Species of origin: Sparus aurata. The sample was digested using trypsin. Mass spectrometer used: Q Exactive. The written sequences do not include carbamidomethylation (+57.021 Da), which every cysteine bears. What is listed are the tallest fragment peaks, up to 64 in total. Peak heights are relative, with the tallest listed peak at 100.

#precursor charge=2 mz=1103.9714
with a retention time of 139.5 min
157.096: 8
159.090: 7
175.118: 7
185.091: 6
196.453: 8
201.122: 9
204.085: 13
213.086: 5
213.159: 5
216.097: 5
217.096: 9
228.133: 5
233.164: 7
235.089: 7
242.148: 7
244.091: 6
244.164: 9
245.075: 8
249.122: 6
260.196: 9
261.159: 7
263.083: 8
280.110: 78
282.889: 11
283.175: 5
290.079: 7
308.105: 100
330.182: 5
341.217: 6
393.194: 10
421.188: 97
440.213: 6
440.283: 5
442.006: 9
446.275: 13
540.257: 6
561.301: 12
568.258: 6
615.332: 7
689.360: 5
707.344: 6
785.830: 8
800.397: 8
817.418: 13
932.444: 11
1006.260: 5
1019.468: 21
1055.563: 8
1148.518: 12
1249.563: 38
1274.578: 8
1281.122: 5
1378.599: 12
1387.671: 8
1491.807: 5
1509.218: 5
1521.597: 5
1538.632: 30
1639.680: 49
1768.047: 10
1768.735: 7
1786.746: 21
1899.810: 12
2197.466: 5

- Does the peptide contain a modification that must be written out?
  None.

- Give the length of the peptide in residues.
  The peptide has 17 residues.

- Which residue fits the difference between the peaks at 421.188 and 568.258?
  gap=147.070; residue=phenylalanine (F); residue mass=147.068

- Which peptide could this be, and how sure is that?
  CFLFTCETESDQQDWLK
Assignment confidence: 99%

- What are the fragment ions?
  159.090 [imm(W)], 216.097 [int DQ-CO], 233.164 [int FL-CO], 244.091 [int DQ], 249.122 [int FT], 260.196 [y2], 261.159 [int FL], 280.110 [a2], 290.079 [int CE], 308.105 [b2], 393.194 [a3], 421.188 [b3], 446.275 [y3], 561.301 [y4], 568.258 [b4], 689.360 [y5], 800.397 [y6-NH3], 817.418 [y6], 932.444 [y7], 1019.468 [y8], 1148.518 [y9], 1249.563 [y10], 1378.599 [y11], 1521.597 [y12-NH3], 1538.632 [y12], 1639.680 [y13], 1768.735 [y14-H2O], 1786.746 [y14]

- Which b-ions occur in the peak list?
  b2, b3 and b4.

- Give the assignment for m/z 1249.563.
  Identity of m/z 1249.563: y10 - the last 10 residues (TESDQQDWLK), charge 1+.

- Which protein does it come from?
  ArfGAP with dual PH domains 1 (zgc:92360, A0A671U9X5), residues 341 to 357.